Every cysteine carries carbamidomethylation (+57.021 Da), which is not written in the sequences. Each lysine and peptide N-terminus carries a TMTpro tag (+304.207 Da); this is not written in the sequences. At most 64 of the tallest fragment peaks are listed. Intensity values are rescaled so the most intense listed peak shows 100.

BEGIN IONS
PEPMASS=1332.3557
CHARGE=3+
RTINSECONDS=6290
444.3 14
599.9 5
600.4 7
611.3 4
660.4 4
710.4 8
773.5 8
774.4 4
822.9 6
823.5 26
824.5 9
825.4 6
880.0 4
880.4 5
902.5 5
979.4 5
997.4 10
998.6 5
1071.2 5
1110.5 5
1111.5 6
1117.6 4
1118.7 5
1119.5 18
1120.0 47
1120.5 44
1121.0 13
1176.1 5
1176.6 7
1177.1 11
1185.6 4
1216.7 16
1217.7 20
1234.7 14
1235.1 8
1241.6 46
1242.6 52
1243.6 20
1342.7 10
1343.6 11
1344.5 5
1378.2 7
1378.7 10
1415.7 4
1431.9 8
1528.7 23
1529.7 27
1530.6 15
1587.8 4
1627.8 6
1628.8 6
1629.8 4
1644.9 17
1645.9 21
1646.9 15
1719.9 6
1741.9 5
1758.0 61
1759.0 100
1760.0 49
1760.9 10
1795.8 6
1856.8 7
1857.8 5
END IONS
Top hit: GNLALENTVLTDVLPEGVDLVDATPTGYTYDPATR
How sure: fairly high
Alternative assignments: none
PTMs: only the fixed ones | Theoretical neutral mass: 3994.0384 Da | Intensity explained: 40% | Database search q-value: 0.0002 | From protein: Viral protein TPX (KY5_3329c, A0A291QA24) | Residues: 205-239 | Species: Streptomyces formicae | Neutral mass: 3994.045 Da
Fragment ions: 1758.0 -> b14 | 1120.0 -> y21²⁺ | 1241.6 -> y11 | 1529.7 -> y14 13C | 823.5 -> y7 | 1528.7 -> y14 | 1645.9 -> b13 13C | 1644.9 -> b13 | 1216.7 -> b9 | 444.3 -> y4 | 997.4 -> y19-H2O²⁺ | 1342.7 -> y12 | 824.5 -> y7 13C | 773.5 -> b5 | 1378.2 -> b24²⁺ | 1628.8 -> y15 13C | 1627.8 -> y15 | 1110.5 -> y21-H2O²⁺ | 902.5 -> b6 | 660.4 -> b4 | 774.4 -> b5 13C | 1117.6 -> b8

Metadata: The sample comes from Streptomyces formicae. The sample was digested using trypsin. Note that the data were acquired on Orbitrap Eclipse with CID fragmentation. Expect fragment mass errors of up to 0.5 m/z.